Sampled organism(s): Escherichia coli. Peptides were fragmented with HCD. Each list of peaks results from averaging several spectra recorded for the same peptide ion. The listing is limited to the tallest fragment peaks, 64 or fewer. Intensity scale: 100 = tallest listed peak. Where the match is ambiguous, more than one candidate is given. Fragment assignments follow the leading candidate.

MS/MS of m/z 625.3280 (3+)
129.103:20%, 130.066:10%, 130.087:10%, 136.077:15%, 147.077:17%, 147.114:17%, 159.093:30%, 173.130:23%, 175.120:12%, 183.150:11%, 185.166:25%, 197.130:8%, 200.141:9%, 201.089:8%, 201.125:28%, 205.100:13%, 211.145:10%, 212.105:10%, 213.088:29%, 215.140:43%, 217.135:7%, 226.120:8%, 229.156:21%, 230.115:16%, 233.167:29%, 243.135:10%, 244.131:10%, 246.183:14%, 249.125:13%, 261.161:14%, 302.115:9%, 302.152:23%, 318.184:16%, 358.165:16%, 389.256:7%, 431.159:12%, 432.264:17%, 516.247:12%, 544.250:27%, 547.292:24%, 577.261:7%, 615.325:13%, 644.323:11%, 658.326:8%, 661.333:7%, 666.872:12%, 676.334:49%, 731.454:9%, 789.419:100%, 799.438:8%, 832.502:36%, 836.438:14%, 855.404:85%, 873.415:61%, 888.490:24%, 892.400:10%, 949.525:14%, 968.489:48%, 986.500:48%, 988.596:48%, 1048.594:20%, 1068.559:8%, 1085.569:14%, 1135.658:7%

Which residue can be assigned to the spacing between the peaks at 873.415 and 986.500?
Spacing 113.085 -> leucine or isoleucine (L/I), residue mass 113.084.

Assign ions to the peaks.
147.114,y1
246.183,y2
432.264,y3
547.292,y4
676.334,y5
789.419,y6
888.490,y7
799.438,y13++
661.333,b5
873.415,b7
986.500,b8
1085.569,b9
129.103,y1-H2O
130.087,y1-NH3
229.156,y2-NH3
658.326,y5-H2O
544.250,b4-H2O
855.404,b7-H2O
968.489,b8-H2O
249.125,a2
197.130,int VP
213.088,int PD
215.140,int LE-CO
243.135,int LE
302.115,int DW
358.165,int LED
431.159,int EDW
159.093,imm. W

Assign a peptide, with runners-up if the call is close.
EFERVPDLVLEDWVK
Confidence: very high

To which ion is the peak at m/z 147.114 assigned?
Peak at m/z 147.114, assigned y1: the last residue (K), charge 1+.